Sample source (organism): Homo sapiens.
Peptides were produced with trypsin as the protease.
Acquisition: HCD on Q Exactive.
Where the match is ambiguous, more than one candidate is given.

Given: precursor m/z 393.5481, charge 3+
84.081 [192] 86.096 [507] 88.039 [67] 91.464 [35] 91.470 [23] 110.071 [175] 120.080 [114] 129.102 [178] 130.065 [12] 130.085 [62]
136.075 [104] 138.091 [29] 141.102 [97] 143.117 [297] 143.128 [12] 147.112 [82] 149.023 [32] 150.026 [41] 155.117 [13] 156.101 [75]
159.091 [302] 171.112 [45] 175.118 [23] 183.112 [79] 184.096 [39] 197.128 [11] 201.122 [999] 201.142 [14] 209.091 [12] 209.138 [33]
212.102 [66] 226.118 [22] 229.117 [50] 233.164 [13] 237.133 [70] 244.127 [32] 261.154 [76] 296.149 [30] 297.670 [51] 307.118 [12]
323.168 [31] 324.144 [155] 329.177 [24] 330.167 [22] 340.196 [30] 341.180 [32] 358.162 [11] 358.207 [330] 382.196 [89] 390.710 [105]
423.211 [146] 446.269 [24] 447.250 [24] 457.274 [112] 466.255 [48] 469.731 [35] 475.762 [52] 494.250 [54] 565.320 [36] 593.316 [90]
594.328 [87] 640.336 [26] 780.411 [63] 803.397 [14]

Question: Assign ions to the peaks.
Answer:
| m/z | ion |
|---|---|
| 147.112 | y1 +K |
| 261.154 | y2 +N |
| 358.207 | y3 +P |
| 457.274 | y4 +V |
| 594.328 | y5 +H |
| 297.670 | y5^2 |
| 780.411 | y6 +W |
| 390.710 | y6^2 |
| 447.250 | y7^2 +I |
| 475.762 | y8^2 +G |
| 229.117 | b2 +DL |
| 129.102 | y1-H2O |
| 130.085 | y1-NH3 |
| 244.127 | y2-NH3 |
| 340.196 | y3-H2O |
| 341.180 | y3-NH3 |
| 382.196 | y6-NH3^2 |
| 88.039 | a1 |
| 201.122 | a2 |
| 143.117 | internal-LG-CO |
| 171.112 | internal-LG |
| 197.128 | internal-VP |
| 209.138 | internal-HV-CO |
| 212.102 | internal-PN |
| 237.133 | internal-HV |
| 296.149 | internal-WH-CO |
| 324.144 | internal-WH |
| 423.211 | internal-WHV |
| 494.250 | internal-GIWH |
| 84.081 | imm K-NH3 |
| 86.096 | imm L/I |
| 110.071 | imm H |
| 159.091 | imm W |

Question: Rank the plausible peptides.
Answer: DLGIWHVPNK
Confidence in the match: almost certain, 99%